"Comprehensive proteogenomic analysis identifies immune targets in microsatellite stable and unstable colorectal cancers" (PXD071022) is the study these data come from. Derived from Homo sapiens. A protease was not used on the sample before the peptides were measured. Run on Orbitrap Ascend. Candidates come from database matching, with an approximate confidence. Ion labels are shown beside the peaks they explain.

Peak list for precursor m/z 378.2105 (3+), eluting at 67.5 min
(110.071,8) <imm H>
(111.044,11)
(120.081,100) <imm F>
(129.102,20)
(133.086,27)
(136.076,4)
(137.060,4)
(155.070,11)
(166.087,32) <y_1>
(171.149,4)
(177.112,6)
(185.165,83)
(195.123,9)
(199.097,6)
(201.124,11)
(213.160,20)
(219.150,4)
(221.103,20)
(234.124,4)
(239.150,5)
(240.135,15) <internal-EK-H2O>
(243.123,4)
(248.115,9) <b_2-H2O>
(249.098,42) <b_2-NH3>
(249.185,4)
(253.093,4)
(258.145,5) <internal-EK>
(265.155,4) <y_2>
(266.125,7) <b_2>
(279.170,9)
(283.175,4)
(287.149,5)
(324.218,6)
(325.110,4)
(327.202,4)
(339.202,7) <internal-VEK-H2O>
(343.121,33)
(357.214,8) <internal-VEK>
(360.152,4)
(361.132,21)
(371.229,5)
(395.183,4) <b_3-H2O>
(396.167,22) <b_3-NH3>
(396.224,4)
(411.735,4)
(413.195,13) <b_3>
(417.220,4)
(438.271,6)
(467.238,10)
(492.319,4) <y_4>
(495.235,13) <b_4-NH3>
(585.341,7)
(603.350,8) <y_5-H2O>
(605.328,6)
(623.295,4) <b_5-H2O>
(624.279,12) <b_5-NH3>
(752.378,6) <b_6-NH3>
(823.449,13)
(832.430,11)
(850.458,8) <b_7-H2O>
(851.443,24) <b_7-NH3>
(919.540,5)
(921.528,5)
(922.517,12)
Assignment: QHFVEKVVF, 99%
Mods: none | Calculated monoisotopic mass: 1131.6077 Da | Share of listed intensity explained: 45% | Backbone bonds with an ion: 5 of 8 | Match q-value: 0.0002 | Order not fixed by the main ion series: Q1-H2, V4-E5, K6-V7